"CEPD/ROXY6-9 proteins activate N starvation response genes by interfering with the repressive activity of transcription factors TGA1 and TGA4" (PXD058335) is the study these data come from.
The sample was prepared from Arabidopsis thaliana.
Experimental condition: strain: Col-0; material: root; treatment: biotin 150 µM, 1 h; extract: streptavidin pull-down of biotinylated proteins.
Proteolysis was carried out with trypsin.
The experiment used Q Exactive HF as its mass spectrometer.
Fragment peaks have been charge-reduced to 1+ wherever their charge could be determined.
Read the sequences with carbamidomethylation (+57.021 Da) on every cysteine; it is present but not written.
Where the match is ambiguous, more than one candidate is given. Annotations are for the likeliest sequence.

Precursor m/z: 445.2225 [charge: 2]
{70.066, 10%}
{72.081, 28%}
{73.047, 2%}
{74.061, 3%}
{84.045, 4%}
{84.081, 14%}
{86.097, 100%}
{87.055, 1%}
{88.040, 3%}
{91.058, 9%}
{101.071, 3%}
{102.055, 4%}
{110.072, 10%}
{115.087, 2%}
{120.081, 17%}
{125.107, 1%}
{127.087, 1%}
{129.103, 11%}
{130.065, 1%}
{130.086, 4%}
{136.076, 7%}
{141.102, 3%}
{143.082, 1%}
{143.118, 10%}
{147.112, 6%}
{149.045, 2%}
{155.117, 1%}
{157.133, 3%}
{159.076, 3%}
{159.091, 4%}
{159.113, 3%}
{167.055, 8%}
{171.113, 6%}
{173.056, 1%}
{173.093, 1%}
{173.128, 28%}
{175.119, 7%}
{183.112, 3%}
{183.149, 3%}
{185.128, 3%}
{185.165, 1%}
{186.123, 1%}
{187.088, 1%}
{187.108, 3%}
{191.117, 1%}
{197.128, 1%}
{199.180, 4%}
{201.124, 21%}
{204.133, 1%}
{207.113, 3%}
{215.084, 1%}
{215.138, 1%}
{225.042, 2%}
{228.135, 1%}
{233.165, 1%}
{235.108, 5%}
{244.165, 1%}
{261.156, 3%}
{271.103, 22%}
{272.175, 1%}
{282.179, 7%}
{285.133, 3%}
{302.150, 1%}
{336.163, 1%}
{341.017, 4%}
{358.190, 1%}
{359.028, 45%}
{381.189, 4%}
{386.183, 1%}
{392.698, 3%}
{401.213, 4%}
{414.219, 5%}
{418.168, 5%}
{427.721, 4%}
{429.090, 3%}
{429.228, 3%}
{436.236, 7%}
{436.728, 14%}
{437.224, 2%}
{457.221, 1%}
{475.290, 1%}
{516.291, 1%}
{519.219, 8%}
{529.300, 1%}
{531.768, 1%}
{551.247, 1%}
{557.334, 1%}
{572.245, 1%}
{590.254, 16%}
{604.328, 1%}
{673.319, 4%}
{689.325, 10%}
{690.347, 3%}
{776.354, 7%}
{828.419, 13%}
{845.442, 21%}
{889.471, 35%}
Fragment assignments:
271.103: y2+
418.168: y3+
519.219: y4+
590.254: y5+
689.325: y6+
776.354: y7+
201.124: b2+
572.245: y5-H2O+
336.163: y6-H2O++
183.112: b2-H2O+
282.179: b3-H2O+
173.128: a2+
143.118: internal VA-CO
159.113: internal SV-CO
171.113: internal VA
173.093: internal AT
187.108: internal SV
285.133: internal FH
386.183: internal TFH
457.221: internal ATFH
72.081: imm V
74.061: imm T
86.097: imm L/I
88.040: imm D
110.072: imm H
120.081: imm F
Possible peptides:
1) LSVATFHD	0.99
Formula: C40H60N10O13; Calculated monoisotopic mass: 888.4341 Da; Intensity explained: 49%; Order taken from the database: H7-D8